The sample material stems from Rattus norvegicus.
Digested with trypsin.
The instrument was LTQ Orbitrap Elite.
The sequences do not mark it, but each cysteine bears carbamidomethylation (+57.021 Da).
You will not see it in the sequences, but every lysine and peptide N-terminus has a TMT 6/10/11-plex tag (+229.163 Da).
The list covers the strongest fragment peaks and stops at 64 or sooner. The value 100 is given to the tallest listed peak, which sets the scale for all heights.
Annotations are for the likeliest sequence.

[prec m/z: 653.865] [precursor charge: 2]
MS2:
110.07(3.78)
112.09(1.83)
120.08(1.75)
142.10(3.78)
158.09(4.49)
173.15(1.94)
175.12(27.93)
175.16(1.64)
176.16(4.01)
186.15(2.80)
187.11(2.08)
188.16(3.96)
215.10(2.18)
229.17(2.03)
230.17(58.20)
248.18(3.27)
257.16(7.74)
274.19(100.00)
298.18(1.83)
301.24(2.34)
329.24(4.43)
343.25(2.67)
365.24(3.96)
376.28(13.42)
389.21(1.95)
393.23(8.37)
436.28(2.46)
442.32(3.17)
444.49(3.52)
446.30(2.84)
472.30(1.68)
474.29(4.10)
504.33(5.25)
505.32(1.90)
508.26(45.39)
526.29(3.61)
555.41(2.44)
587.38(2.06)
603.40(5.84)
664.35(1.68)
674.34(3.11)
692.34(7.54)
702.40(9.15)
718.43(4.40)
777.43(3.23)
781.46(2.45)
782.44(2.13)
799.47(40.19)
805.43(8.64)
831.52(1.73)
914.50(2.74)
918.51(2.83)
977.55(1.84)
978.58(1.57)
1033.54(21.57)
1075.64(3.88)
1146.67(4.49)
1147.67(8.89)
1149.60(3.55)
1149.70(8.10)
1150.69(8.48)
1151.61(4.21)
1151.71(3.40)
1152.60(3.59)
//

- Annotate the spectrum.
  175.12 [y1]; 274.19 [y2]; 389.21 [y3]; 799.47 [y7]; 914.50 [y8]; 393.23 [b1]; 508.26 [b2]; 692.34 [b4]; 805.43 [b5]; 918.51 [b6]; 1033.54 [b7]; 158.09 [y1-NH3]; 257.16 [y2-NH3]; 781.46 [y7-H2O]; 782.44 [y7-NH3]; 674.34 [b4-H2O]; 365.24 [a1]; 664.35 [a4]; 777.43 [a5]; 187.11 [internal-DV-CO]; 215.10 [internal-DV]; 298.18 [internal-PSL]; 526.29 [internal-PSLLD]; 112.09 [imm. R-NH3]; 230.17 [cleaved tag]

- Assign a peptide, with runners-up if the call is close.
  - YDPSLLDVR [confident, 99%]

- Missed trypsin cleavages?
  No, none.